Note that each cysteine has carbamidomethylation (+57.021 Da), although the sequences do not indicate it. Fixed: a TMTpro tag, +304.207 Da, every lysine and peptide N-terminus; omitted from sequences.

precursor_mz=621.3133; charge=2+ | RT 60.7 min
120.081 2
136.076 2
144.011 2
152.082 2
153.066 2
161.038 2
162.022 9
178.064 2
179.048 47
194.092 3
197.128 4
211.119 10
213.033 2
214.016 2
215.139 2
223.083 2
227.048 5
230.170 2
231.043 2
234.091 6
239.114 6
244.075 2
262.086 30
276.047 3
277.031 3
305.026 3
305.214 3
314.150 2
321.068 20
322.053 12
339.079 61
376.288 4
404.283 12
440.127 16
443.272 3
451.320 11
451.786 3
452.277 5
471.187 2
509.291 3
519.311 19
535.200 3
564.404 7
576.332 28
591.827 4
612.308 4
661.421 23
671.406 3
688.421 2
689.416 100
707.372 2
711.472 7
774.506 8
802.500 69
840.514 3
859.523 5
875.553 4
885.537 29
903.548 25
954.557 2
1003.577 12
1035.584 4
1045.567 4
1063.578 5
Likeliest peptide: VDGLLTCC (confidence 99%)
Matched intensity: 78% | Source protein: N(G),N(G)-dimethylarginine dimethylaminohydrolase 1 (Ddah1, Q9CWS0) | Species: Mus musculus | Peptide ends: one end was not made by the enzyme
Interpreted peaks:
120.081 2 unassigned
136.076 2 unassigned
144.011 2 unassigned
152.082 2 unassigned
153.066 2 unassigned
161.038 2 y1-H2O
162.022 9 unassigned
178.064 2 unassigned
179.048 47 y1
194.092 3 unassigned
197.128 4 int. LT-H2O
211.119 10 unassigned
213.033 2 unassigned
214.016 2 unassigned
215.139 2 int. LT
223.083 2 unassigned
227.048 5 unassigned
230.170 2 unassigned
231.043 2 unassigned
234.091 6 int. TC-CO
239.114 6 unassigned
244.075 2 int. TC-H2O
262.086 30 int. TC
276.047 3 unassigned
277.031 3 unassigned
305.026 3 unassigned
305.214 3 tag ion
314.150 2 unassigned
321.068 20 y2-H2O
322.053 12 unassigned
339.079 61 y2
376.288 4 a1
404.283 12 b1
440.127 16 y3
443.272 3 unassigned
451.320 11 unassigned
451.786 3 unassigned
452.277 5 unassigned
471.187 2 unassigned
509.291 3 unassigned
519.311 19 b2
535.200 3 y4-H2O
564.404 7 unassigned
576.332 28 b3
591.827 4 unassigned
612.308 4 parent-H2O++
661.421 23 a4
671.406 3 b4-H2O
688.421 2 unassigned
689.416 100 b4
707.372 2 unassigned
711.472 7 unassigned
774.506 8 a5
802.500 69 b5
840.514 3 unassigned
859.523 5 unassigned
875.553 4 a6
885.537 29 b6-H2O
903.548 25 b6
954.557 2 unassigned
1003.577 12 unassigned
1035.584 4 a7
1045.567 4 b7-H2O
1063.578 5 b7

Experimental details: The specimen is from Mus musculus. Digested with trypsin. These are HCD spectra.